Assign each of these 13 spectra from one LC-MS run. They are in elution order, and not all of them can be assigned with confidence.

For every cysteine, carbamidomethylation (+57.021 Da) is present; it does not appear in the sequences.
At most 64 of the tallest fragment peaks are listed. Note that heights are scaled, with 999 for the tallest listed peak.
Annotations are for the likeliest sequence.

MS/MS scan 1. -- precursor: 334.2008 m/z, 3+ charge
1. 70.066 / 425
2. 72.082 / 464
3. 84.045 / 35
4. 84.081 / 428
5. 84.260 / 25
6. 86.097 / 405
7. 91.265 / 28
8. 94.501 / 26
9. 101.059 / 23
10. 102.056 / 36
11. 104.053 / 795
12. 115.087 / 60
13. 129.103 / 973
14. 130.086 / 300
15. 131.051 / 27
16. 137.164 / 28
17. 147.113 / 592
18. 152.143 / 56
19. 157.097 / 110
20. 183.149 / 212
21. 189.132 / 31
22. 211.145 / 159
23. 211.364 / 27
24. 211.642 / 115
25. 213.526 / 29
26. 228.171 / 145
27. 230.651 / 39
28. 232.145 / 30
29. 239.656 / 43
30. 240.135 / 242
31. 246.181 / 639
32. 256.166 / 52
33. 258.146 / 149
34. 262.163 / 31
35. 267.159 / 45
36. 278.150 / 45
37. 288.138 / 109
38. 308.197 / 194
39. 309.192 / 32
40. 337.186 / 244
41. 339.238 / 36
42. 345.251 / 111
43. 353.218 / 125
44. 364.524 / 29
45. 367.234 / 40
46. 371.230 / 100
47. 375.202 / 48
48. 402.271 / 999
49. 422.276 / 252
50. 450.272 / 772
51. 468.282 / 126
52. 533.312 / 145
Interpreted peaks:
y1: 147.113
y2: 246.181
y3: 345.251
y4: 402.271
y5: 533.312
y5++: 267.159
b2: 258.146
b4: 468.282
y1-H2O: 129.103
y1-NH3: 130.086
y2-H2O: 228.171
b2-H2O: 240.135
b3-H2O: 337.186
b4-H2O: 450.272
a1: 102.056
internal GV: 157.097
internal PL-CO: 183.149
internal PL: 211.145
internal GVV: 256.166
internal MGV: 288.138
internal KPL: 339.238
imm P: 70.066
imm V: 72.082
imm E-H2O: 84.045
imm K-NH3: 84.081
imm L/I: 86.097
imm M: 104.053
Suggested sequence: EKPLMGVVK
Posterior probability: 0.99
Modified residues: none
Chemical formula: C45H81N11O12S
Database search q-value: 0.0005
Order not shown by the fragments: E1-K2, P3-L4

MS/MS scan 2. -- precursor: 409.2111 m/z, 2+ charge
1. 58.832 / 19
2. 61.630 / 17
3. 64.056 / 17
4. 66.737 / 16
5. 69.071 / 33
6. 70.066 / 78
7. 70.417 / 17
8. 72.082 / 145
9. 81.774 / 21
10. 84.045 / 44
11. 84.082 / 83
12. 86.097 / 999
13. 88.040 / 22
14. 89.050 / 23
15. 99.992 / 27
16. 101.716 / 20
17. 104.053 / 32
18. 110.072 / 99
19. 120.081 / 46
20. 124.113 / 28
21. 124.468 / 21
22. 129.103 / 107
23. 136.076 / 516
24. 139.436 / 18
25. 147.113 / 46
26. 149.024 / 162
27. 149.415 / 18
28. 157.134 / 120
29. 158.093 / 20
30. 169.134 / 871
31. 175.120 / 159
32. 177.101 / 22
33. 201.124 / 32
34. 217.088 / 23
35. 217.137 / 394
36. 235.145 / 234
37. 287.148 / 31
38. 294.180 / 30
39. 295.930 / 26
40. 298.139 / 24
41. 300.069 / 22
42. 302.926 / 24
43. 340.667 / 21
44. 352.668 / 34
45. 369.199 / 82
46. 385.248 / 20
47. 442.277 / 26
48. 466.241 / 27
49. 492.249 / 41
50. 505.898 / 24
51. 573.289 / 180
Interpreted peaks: no assignments
Suggested sequence: unassigned

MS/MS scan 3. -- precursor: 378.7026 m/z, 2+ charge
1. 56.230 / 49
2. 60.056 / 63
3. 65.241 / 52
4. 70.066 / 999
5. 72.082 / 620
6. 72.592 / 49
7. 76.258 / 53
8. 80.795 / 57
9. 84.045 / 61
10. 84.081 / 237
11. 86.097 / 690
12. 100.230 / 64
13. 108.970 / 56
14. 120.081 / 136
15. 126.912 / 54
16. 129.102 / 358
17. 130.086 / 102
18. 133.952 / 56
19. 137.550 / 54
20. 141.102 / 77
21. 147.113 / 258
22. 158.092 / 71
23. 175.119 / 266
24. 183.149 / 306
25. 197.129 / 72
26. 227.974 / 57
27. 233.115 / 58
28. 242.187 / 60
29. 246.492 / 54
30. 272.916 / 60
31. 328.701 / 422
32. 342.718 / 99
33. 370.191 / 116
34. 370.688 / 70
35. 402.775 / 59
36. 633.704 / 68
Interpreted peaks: no assignments
Suggested sequence: unassigned

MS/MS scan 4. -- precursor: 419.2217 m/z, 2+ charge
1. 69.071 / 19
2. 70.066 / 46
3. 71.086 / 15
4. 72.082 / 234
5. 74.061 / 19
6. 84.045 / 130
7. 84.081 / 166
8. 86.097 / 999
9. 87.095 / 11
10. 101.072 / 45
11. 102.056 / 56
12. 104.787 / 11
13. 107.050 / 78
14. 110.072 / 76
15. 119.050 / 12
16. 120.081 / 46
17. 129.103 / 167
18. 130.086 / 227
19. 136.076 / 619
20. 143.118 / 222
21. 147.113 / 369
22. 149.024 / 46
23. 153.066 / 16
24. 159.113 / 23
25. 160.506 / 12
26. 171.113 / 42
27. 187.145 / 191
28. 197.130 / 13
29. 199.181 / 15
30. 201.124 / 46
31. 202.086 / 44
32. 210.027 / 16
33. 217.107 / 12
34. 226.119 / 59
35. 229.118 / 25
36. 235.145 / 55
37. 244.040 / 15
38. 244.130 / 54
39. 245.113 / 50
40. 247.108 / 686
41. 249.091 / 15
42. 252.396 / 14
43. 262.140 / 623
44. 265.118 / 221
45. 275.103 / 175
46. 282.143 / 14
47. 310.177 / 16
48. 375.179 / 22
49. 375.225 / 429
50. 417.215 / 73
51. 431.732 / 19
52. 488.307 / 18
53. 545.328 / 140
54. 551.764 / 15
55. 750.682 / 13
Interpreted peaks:
y1: 147.113
y2: 262.140
y3: 375.225
y4: 488.307
y5: 545.328
y1-H2O: 129.103
y1-NH3: 130.086
y2-H2O: 244.130
y2-NH3: 245.113
b2-H2O: 275.103
a1: 102.056
a2: 265.118
internal GL-CO: 143.118
internal GL: 171.113
internal ID-CO: 201.124
internal ID: 229.118
imm E-H2O: 84.045
imm K-NH3: 84.081
imm L/I: 86.097
imm Y: 136.076
Suggested sequence: EYGLIDK
Posterior probability: 0.95
Modified residues: none
Chemical formula: C38H60N8O13
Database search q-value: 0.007
Order not shown by the fragments: E1-Y2

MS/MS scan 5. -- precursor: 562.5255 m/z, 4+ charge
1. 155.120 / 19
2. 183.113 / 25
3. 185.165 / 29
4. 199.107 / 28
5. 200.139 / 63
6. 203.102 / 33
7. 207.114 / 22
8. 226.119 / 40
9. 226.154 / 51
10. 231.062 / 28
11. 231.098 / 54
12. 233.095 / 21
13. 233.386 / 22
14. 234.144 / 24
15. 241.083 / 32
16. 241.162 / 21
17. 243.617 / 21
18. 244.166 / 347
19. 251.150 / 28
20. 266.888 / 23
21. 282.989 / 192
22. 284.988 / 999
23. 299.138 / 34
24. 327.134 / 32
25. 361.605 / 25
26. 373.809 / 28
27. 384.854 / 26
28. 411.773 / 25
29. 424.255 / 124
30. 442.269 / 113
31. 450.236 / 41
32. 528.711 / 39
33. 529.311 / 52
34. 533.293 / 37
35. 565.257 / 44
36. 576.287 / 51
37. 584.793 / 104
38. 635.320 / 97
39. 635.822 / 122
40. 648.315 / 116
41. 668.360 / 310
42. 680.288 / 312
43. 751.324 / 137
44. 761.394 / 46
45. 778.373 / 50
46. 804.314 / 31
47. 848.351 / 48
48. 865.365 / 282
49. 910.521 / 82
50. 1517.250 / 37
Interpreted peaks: no assignments
Suggested sequence: no reliable match

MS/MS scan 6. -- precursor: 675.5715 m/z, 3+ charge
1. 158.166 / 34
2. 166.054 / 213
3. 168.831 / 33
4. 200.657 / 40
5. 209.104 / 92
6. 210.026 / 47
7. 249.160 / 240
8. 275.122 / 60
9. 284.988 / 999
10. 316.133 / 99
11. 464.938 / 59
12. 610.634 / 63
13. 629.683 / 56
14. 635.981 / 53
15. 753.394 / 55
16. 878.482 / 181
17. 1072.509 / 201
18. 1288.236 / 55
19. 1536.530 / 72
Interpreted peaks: no assignments
Suggested sequence: not identified

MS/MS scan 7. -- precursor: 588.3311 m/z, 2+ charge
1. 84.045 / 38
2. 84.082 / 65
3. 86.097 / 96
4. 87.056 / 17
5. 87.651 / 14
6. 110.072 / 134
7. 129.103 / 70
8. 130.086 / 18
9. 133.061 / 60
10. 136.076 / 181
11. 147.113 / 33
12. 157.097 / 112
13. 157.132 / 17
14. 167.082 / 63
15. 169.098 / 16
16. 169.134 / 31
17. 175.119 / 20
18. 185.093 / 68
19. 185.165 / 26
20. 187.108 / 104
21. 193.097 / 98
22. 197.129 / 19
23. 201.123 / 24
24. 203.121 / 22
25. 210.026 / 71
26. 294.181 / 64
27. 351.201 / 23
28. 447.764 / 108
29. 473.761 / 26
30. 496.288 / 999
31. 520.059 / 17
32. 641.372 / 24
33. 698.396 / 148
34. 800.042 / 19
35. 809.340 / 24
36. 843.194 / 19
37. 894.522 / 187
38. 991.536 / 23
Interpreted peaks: no assignments
Suggested sequence: unidentified

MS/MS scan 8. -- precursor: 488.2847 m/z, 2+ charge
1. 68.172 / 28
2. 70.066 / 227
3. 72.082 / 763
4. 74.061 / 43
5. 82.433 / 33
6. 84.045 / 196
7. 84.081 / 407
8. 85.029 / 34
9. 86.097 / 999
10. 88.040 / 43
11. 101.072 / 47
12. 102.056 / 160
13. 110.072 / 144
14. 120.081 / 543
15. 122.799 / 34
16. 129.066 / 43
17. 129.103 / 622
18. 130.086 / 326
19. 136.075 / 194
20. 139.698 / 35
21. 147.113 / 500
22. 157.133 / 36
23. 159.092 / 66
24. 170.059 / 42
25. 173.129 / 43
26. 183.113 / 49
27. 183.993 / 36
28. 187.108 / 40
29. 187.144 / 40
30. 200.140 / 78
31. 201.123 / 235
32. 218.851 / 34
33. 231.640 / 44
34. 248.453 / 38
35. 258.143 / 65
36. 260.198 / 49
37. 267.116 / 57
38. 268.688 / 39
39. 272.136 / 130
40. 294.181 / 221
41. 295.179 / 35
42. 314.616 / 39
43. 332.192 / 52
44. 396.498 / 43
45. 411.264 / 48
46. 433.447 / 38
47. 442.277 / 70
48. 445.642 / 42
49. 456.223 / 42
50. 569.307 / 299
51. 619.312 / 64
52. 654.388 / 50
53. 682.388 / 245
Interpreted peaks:
y1: 147.113
y2: 294.181
b2: 272.136
b4: 456.223
b5: 569.307
b6: 682.388
y1-H2O: 129.103
y1-NH3: 130.086
internal SI-CO: 173.129
internal SI-H2O: 183.113
internal SI: 201.123
internal PSII: 411.264
imm P: 70.066
imm K-NH3: 84.081
imm L/I: 86.097
imm D: 88.040
imm F: 120.081
Suggested sequence: RDPSIIFK
Posterior probability: 0.80

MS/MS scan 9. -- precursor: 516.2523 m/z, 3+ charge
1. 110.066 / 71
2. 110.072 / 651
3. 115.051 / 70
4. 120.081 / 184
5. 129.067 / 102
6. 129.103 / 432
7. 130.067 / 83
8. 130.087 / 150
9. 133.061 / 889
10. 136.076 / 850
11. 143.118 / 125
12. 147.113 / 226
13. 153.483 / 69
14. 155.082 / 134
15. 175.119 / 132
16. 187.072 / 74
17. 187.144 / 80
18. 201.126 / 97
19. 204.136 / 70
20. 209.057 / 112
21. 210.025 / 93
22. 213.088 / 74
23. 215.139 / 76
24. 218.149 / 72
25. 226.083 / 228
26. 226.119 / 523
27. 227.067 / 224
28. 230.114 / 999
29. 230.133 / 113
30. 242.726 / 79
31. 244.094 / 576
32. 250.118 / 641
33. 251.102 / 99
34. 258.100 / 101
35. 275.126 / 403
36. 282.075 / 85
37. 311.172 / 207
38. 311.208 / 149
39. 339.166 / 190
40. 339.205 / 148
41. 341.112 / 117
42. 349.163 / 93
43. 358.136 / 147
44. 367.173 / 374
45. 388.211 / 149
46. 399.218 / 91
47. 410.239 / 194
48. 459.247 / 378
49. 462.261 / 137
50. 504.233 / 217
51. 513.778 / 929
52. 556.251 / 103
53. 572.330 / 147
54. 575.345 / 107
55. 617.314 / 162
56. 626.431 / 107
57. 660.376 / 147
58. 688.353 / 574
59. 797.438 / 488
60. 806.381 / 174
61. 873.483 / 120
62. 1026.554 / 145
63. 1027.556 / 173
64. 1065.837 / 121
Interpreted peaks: no assignments
Suggested sequence: unknown

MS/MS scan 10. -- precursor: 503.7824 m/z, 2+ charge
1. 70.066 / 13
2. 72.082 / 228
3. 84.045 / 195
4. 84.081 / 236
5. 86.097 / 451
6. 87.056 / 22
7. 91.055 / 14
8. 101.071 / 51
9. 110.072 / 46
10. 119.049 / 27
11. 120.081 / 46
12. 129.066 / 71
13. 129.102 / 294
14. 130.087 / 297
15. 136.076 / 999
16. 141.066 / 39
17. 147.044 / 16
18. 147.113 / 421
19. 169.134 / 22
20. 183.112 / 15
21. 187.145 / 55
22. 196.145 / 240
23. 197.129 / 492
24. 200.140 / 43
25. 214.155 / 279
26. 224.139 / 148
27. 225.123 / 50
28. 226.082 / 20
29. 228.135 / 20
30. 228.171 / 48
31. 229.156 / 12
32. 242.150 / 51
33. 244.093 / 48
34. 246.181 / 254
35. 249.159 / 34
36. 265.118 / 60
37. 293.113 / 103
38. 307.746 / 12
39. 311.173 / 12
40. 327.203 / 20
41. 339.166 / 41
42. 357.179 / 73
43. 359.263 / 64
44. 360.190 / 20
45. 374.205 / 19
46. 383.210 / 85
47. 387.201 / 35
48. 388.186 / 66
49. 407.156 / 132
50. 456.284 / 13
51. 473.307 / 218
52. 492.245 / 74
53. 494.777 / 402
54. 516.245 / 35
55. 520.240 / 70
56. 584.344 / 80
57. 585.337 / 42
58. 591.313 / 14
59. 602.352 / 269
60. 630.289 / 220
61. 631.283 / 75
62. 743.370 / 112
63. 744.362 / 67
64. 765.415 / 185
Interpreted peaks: no assignments
Suggested sequence: unknown

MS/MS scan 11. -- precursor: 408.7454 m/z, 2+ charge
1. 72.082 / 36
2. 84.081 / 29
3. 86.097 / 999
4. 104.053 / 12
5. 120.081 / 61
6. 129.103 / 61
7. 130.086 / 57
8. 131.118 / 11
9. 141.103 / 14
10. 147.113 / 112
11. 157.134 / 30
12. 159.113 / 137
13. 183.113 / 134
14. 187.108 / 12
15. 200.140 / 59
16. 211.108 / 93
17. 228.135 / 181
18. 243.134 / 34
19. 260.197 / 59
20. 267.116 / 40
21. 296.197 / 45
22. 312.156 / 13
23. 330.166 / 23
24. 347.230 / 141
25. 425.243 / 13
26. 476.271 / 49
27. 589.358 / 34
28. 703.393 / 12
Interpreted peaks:
y1: 147.113
y2: 260.197
y3: 347.230
y4: 476.271
y5: 589.358
y6: 703.393
b2: 228.135
y1-H2O: 129.103
y1-NH3: 130.086
b2-NH3: 211.108
a2: 200.140
internal LE: 243.134
internal LES-H2O: 312.156
internal LES: 330.166
imm K-NH3: 84.081
imm L/I: 86.097
Suggested sequence: LNLESLK
Posterior probability: 0.85
Could also be: LNLESIK (0.10)
Mass alone cannot separate the I and L versions.
Modified residues: none
Chemical formula: C36H65N9O12
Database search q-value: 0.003
Order not shown by the fragments: none

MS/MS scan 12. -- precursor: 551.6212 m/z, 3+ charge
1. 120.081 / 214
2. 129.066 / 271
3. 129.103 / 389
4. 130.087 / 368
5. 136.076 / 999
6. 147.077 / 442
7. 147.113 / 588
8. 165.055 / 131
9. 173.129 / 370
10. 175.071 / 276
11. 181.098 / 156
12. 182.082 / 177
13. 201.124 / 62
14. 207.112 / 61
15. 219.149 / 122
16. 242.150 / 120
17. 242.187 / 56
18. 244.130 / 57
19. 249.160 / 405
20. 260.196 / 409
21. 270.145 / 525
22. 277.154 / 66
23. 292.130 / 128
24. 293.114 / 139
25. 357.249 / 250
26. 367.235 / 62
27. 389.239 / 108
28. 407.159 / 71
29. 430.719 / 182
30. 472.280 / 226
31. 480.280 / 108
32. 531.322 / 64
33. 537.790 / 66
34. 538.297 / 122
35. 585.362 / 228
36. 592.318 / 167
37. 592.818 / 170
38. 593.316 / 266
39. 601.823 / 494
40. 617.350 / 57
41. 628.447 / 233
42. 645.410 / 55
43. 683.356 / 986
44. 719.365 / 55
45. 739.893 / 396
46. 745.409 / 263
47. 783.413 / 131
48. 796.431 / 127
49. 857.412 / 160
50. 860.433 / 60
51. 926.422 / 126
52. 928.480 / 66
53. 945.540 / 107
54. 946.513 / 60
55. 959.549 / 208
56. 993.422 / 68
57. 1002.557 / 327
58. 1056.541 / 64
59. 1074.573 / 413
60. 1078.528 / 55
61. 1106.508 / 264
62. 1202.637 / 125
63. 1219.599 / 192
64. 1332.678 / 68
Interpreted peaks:
y1: 147.113
y2: 260.196
y5: 628.447
y8: 959.549
y8++: 480.280
y9: 1074.573
y9++: 537.790
y10: 1202.637
y10++: 601.823
y11++: 683.356
y12++: 739.893
y13++: 783.413
b2: 175.071
y1-H2O: 129.103
y1-NH3: 130.087
y2-H2O: 242.187
y10-H2O++: 592.818
y10-NH3++: 593.316
b3-H2O: 270.145
a2: 147.077
internal SL-CO: 173.129
internal SL: 201.124
internal LY-CO: 249.160
internal LY: 277.154
internal YQ: 292.130
internal YQD: 407.159
imm Y: 136.076
Suggested sequence: SSLYQDESDRVLIK
Posterior probability: 0.99
Modified residues: none
Chemical formula: C71H117N19O26
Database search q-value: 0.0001
Order not shown by the fragments: E7-D9, R10-L12

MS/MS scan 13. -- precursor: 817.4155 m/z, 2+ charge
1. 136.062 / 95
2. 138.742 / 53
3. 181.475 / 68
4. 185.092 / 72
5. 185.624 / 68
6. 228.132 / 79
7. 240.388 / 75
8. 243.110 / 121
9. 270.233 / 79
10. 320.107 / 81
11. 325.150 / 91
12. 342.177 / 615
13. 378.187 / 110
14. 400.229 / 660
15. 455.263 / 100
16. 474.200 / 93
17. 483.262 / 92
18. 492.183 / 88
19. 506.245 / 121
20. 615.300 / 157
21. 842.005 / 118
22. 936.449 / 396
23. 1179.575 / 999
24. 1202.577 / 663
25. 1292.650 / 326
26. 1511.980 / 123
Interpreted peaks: no assignments
Suggested sequence: unknown

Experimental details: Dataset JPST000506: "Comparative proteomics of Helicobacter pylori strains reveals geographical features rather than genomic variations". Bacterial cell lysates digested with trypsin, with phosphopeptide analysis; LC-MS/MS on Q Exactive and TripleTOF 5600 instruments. The sample: organism: Helicobacter pylori. Digested with trypsin.